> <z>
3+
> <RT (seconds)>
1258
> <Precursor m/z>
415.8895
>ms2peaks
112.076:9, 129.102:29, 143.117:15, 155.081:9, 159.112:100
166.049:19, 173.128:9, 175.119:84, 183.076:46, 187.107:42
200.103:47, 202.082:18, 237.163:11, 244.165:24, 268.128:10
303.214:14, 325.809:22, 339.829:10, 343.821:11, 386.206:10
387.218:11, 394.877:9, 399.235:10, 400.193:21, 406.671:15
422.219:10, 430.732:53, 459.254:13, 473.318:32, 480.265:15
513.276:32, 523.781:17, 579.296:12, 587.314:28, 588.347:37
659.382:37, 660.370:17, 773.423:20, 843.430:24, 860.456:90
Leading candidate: AQSVSNADAVKR
ID confidence: 0.99
Elemental formula: C50H88N18O19 | Explained intensity: 70% | Bonds covered: 9 of 11 | Protein: CD109 antigen (CD109, A0A2B4SN98) | Position in protein: 871-882 | Taxon: Stylophora pistillata | Order not fixed by the main ion series: A1-Q2, A9-V10
Peak annotations:
m/z 175.119: y1
m/z 303.214: y2
m/z 473.318: y4
m/z 237.163: y4++
m/z 588.347: y5
m/z 659.382: y6
m/z 773.423: y7
m/z 387.218: y7++
m/z 860.456: y8
m/z 430.732: y8++
m/z 480.265: y9++
m/z 523.781: y10++
m/z 200.103: b2
m/z 386.206: b4
m/z 843.430: y8-NH3
m/z 422.219: y8-NH3++
m/z 579.296: y11-NH3++
m/z 183.076: b2-NH3
m/z 159.112: internal SV-CO
m/z 187.107: internal SV
m/z 202.082: internal SN

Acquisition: The biological source of the sample is Stylophora pistillata. Experimental condition: material: skeleton (cleaned skeletal powder); treatment: BS3 cross-linking; extract: EDTA-insoluble skeletal organic matrix. Enzyme: trypsin. For these measurements the instrument was Q Exactive HF.